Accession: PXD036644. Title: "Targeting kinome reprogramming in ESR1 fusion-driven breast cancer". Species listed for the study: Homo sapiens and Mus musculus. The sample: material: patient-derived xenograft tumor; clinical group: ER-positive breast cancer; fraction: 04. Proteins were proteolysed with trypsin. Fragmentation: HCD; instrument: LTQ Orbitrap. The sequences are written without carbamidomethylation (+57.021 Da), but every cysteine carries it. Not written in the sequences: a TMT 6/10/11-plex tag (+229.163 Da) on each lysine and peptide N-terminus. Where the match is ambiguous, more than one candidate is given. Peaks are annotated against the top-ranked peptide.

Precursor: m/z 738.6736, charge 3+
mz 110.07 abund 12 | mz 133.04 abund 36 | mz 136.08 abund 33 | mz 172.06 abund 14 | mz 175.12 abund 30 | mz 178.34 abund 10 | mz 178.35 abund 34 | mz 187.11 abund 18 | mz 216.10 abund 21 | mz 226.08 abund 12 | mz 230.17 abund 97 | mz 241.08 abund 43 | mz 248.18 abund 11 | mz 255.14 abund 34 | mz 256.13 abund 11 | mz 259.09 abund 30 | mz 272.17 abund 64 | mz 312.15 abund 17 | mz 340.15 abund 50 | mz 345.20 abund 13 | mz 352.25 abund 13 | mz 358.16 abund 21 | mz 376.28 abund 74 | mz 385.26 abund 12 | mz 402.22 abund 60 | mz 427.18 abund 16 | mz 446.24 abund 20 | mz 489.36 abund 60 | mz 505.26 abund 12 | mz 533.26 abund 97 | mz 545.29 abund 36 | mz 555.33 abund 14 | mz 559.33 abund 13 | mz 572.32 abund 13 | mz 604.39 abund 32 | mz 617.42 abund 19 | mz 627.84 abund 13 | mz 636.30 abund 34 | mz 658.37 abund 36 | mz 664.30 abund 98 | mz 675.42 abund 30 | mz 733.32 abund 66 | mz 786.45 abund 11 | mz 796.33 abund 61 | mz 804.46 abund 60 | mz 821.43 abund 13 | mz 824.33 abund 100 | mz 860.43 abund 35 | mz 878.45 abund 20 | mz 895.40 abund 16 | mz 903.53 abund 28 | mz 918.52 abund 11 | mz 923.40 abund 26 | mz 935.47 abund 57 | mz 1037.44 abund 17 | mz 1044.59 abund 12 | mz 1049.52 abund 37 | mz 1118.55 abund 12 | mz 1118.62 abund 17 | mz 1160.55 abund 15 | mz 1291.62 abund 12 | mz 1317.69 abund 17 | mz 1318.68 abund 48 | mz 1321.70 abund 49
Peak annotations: 175.12 y1+ +R, 272.17 y2+ +P, 385.26 y3+ +I, 545.29 y4+ +C, 658.37 y5+ +L, 821.43 y6+ +Y, 878.45 y7+ +G, 935.47 y8+ +G, 1049.52 y9+ +N, 1291.62 y11+ +NQ, 402.22 b2+ +GD, 533.26 b3+ +M, 664.30 b4+ +M, 824.33 b5+ +C, 923.40 b6+ +V, 1037.44 b7+ +N, 255.14 y2-NH3+, 1160.55 y10-NH3+, 505.26 a3+, 636.30 a4+, 796.33 a5+, 895.40 a6+, 133.04 Imm-C(cam), 136.08 Imm-Y, 230.17 cleaved tag
Best hit: GDMMCVNQNGGYLCIPR, probability 0.99
Chemical formula: C88[13C]4H149N26[15N]O28S4; Monoisotopic mass: 2213.0053 Da; Precursor error: -2.8 ppm; Neutral mass: 2212.999 Da